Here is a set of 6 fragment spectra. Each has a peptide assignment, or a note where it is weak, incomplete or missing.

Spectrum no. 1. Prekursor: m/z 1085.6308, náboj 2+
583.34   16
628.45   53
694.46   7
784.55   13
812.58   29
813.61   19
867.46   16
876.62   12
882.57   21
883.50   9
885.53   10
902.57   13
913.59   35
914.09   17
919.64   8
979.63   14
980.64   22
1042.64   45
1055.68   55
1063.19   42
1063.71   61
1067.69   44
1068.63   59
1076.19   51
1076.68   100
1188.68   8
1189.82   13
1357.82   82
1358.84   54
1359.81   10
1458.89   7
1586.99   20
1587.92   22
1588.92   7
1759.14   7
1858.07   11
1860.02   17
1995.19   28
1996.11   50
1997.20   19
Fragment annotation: [(583.34, "y5+"), (882.57, "y8+ +GIE"), (979.63, "y9+ +P"), (1076.68, "y10+ +P"), (1189.82, "y11+ +L"), (1357.82, "y13+ +PA"), (812.58, "b8+"), (980.64, "b10+ +PA"), (1586.99, "b16+"), (1858.07, "b19+ +TVA"), (1995.19, "b20+ +H"), (694.46, "y6-H2O+"), (628.45, "a7+"), (784.55, "a8+"), (1076.19, "precursor-H2O++"), (813.61, "b8+ 13C"), (883.50, "y8+ 13C"), (1358.84, "y13+ 13C"), (1587.92, "b16+ 13C")]
Peptide call: IIIATGSRPALPPGIETVAHR via the M+1 peak
Reliability: high
Protein: Dihydrolipoyl dehydrogenase (BAE27_09100, A0A1E7YM57) | Species: Acidithiobacillus caldus

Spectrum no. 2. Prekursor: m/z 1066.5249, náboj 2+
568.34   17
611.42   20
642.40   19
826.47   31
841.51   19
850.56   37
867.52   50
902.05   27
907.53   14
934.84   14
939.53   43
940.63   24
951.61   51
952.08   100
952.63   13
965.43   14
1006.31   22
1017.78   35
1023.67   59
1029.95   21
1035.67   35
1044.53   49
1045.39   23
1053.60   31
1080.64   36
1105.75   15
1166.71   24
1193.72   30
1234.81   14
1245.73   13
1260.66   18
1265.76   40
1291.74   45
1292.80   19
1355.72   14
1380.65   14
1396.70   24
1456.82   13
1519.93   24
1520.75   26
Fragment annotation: [(1023.67, "y9+"), (1080.64, "y10+ +G"), (1193.72, "y11+ +L"), (642.40, "b5+"), (826.47, "b7+ +IA"), (939.53, "b8+ +I"), (1355.72, "b12+"), (940.63, "b8+ 13C")]
Peptide call: [Carbamyl]-ELQDIIAILGMDELSADDK
Reliability: low

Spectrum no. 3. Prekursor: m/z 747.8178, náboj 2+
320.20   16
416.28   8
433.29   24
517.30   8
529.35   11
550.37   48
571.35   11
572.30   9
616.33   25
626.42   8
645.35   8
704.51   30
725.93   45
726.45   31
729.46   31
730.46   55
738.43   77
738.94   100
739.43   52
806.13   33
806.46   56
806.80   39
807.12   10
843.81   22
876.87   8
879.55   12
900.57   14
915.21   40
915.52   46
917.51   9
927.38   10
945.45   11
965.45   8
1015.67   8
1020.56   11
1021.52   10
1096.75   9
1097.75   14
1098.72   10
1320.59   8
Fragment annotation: [(550.37, "y4+"), (879.55, "y7+ +NSQ"), (517.30, "b4+"), (616.33, "b5+ +V"), (730.46, "b6+ +N"), (945.45, "b8+ +SQ"), (1320.59, "b11+ +PFM"), (927.38, "b8-H2O+"), (738.94, "precursor-H2O++")]
Peptide call: [Carbamyl]-DDENVNSQPFMR
Reliability: very low

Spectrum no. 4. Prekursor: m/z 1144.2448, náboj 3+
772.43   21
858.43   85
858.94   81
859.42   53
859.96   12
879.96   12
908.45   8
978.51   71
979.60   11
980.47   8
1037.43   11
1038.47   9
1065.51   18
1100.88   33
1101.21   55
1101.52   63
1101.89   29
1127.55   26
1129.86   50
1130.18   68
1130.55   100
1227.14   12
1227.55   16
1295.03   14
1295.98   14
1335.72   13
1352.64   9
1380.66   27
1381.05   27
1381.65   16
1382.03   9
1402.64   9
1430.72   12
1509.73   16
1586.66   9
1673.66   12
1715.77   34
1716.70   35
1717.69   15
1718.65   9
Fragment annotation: [(978.51, "y9+"), (1335.72, "y12+ +NKD"), (1065.51, "y20++"), (1295.03, "y24++"), (1381.05, "y26++ +TA"), (1509.73, "y29++ +GTV"), (1101.21, "y32+++ +PVS"), (772.43, "b8+"), (1715.77, "b17+"), (1227.55, "b24++"), (858.43, "y16++ or b17++"), (1430.72, "y13-H2O+ or y27++"), (979.60, "y9+ 13C"), (1716.70, "b17+ 13C")]
Peptide call: [Carbamyl]-SPVSGTVTATNEDVAKDPGLINKDPYGSGWIAK
Reliability: very low

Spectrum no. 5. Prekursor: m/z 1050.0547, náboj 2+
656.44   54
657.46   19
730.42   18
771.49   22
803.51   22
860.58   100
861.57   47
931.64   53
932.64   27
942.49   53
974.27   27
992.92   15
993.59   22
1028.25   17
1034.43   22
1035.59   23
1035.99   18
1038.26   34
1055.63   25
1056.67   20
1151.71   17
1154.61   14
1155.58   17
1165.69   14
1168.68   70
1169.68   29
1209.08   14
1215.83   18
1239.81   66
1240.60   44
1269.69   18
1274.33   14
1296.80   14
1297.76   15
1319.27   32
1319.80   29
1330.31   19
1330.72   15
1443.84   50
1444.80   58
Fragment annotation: [(656.44, "y6+"), (803.51, "y7+ +F"), (860.58, "y8+ +G"), (931.64, "y9+ +A"), (771.49, "b7+"), (942.49, "b9+ +NG"), (1055.63, "b10+ +I"), (1168.68, "b11+ +I"), (1239.81, "b12+ +A"), (1296.80, "b13+ +G"), (1443.84, "b14+ +F"), (1151.71, "b11-NH3+"), (657.46, "y6+ 13C"), (861.57, "y8+ 13C"), (932.64, "y9+ 13C"), (1056.67, "b10+ 13C"), (1169.68, "b11+ 13C")]
Peptide call: [Carbamyl]-GVEEALENGIIAGFPVVDVK
Reliability: low

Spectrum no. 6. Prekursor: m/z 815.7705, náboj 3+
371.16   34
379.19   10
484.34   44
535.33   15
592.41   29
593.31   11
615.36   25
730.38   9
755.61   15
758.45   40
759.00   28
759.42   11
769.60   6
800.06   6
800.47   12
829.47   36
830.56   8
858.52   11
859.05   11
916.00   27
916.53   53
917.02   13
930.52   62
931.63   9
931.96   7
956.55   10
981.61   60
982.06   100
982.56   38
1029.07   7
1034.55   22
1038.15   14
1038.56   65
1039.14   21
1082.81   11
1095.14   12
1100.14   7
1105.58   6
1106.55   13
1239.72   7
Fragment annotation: [(379.19, "y3+ +MTK"), (535.33, "y5+ +GV"), (592.41, "y6+ +G"), (1105.58, "y11+"), (758.45, "y15++"), (858.52, "y17++ +VT"), (916.00, "y18++ +D"), (981.61, "y19++ +M"), (1038.15, "y20++ +L"), (371.16, "b3+ +[Carbamyl]-DVL"), (484.34, "b4+ +L"), (615.36, "b5+ +M"), (730.38, "b6+ +D"), (829.47, "b7+ +V"), (930.52, "b8+ +T"), (1034.55, "b20++"), (800.06, "y16-H2O++"), (1029.07, "y20-H2O++"), (593.31, "y6+ 13C"), (830.56, "b7+ 13C"), (931.63, "b8+ 13C")]
Peptide call: [Carbamyl]-DVLLMDVTPLSLGIETLGGVMTK
Reliability: low

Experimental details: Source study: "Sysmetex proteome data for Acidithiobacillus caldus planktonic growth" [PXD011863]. Organism: Acidithiobacillus caldus. Enzyme: trypsin. Instrument used: LTQ Orbitrap Elite. Fragment m/z values are accurate only to about 0.5.